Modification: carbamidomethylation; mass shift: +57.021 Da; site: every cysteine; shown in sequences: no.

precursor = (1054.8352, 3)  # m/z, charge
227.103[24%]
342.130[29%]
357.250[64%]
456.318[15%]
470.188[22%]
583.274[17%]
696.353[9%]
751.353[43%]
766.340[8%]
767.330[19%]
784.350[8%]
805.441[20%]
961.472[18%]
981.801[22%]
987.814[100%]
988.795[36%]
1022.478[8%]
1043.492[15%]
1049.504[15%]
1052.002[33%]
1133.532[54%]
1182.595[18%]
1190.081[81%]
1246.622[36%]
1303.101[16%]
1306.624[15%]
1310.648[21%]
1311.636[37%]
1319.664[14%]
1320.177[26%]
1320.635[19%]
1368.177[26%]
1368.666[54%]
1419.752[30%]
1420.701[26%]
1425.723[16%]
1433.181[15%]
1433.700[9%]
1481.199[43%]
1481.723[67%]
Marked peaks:
m/z 357.250: y3
m/z 456.318: y4
m/z 805.441: y7
m/z 1182.595: y10
m/z 1311.636: y11
m/z 1052.002: y17++
m/z 1133.532: y18++
m/z 1190.081: y19++
m/z 1246.622: y20++
m/z 1310.648: y21++
m/z 1368.177: y22++
m/z 1481.199: y24++
m/z 987.814: y24+++
m/z 784.350: b7
m/z 1043.492: y17-NH3++
m/z 766.340: b7-H2O
m/z 767.330: b7-NH3
m/z 227.103: internal PE
m/z 342.130: internal PED
m/z 470.188: internal PEDQ
m/z 583.274: internal PEDQI
m/z 696.353: internal PEDQIL
Proposed sequence: SNPEDQILYQTERYNEETFGYEVPIK (probable, 90%)
Chemical formula: C141H208N34O49; Precursor error: +0.3 ppm; Intensity explained: 61%; Bond coverage: 12 of 25; Protein's organism: Homo sapiens; Measured neutral mass: 3161.484 Da; Stretches of unproven order: S1-N2, P3-E4, Q10-N15, E17-F19, G20-E22, P24-K26

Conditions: organism=Homo sapiens. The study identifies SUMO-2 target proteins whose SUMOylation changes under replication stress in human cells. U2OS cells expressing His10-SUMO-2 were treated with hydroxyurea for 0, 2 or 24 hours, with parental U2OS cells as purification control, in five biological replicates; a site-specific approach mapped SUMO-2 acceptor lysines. Recorded for this sample: strain: U2OS; treatment: untreated; time: 0 h; extract: His10-SUMO-2 conjugate purification (denaturing). The digestion used trypsin. Fragmentation mode: HCD.